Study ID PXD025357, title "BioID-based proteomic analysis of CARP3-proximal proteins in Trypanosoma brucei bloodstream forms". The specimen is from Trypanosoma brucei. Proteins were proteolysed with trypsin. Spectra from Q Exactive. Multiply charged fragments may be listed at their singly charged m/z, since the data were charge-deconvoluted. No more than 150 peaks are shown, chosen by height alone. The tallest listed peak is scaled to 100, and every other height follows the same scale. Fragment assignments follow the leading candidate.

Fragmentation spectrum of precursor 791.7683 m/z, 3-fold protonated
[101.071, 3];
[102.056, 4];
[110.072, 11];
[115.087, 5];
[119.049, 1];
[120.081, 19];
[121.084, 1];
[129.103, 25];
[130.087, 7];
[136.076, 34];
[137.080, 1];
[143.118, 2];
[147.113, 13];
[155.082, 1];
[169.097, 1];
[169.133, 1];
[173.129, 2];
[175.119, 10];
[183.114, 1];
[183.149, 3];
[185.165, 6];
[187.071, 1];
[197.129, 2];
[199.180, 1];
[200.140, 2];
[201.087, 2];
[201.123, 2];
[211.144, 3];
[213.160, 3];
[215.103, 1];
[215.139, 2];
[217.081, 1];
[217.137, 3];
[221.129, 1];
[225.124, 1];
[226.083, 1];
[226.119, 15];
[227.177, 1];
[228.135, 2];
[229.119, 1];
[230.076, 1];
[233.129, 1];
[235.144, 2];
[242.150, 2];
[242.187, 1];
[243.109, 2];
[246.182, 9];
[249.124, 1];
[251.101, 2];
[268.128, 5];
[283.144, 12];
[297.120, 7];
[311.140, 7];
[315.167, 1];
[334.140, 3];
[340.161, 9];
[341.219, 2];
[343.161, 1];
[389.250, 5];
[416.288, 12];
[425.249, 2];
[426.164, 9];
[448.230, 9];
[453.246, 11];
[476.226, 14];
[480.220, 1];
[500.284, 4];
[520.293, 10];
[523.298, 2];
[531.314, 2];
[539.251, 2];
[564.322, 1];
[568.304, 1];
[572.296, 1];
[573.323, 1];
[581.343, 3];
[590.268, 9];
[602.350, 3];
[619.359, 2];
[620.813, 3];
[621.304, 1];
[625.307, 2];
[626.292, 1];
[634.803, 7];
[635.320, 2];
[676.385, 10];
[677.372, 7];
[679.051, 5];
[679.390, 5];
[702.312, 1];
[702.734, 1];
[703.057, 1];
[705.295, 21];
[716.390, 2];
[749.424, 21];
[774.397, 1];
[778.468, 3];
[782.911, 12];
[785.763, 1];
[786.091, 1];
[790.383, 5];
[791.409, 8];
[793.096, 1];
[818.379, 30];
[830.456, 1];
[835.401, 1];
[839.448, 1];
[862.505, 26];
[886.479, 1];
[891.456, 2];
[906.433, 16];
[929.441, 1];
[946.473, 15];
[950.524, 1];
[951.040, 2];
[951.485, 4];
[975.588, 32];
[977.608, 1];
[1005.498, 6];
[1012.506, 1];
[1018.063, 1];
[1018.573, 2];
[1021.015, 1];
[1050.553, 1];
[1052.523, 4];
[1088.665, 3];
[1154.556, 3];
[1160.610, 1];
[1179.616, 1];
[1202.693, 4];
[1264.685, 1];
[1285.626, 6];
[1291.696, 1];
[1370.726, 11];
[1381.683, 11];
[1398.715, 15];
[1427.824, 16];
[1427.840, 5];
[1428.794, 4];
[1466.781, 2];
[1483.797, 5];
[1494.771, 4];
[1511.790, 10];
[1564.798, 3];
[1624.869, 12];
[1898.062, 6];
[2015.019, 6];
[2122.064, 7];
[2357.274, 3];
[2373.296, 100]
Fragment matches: 147.113 y1 | 246.182 y2 | 416.288 y4 | 531.314 y5 | 602.350 y6 | 749.424 y7 | 862.505 y8 | 975.588 y9 | 1088.665 y10 | 1427.824 y13 | 778.468 y14²⁺ | 1898.062 y17 | 1018.063 y18²⁺ | 268.128 b3 | 476.226 b5 | 590.268 b6 | 705.295 b7 | 818.379 b8 | 946.473 b9 | 1285.626 b12 | 1398.715 b13 | 1511.790 b14 | 1624.869 b15 | 886.479 b16²⁺ | 2015.019 b19 | 129.103 y1-H2O | 130.087 y1-NH3 | 251.101 b3-NH3 | 929.441 b9-NH3 | 1154.556 b11-NH3 | 634.803 b12-NH3²⁺ | 1381.683 b13-NH3 | 1494.771 b14-NH3 | 448.230 a5 | 790.383 a8 | 1370.726 a13 | 1483.797 a14 | 785.763 precursor-H2O³⁺ | 2373.296 precursor | 185.165 int LV-CO | 187.071 int AD | 199.180 int IL-CO | 200.140 int NI-CO | 201.123 int DL-CO | 213.160 int LV | 226.119 int PQ | 227.177 int IL | 228.135 int NI | 229.119 int DL | 230.076 int ND | 242.187 int LK | 243.109 int QN | 334.140 int FAD | 340.161 int PQN | 341.219 int NIL | 343.161 int NDL | 453.246 int PQNI | 480.220 int HNDL | 101.071 imm. Q | 110.072 imm. H | 120.081 imm. F | 121.084 imm. F+i | 786.091 precursor-H2O³⁺+i | 1018.573 y18²⁺+i
Candidate: [-17.0265]-QGVAHNDLKPQNILLFADGLVK
Match confidence: very strong
Elemental formula: C108H173N29O31; Error: -0.9 ppm; Bond coverage: 17 of 21; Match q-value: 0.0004; Protein match: Protein kinase, putative (Tb10.70.4100, Q38BR3); Location: 492-513; Measured neutral mass: 2372.283 Da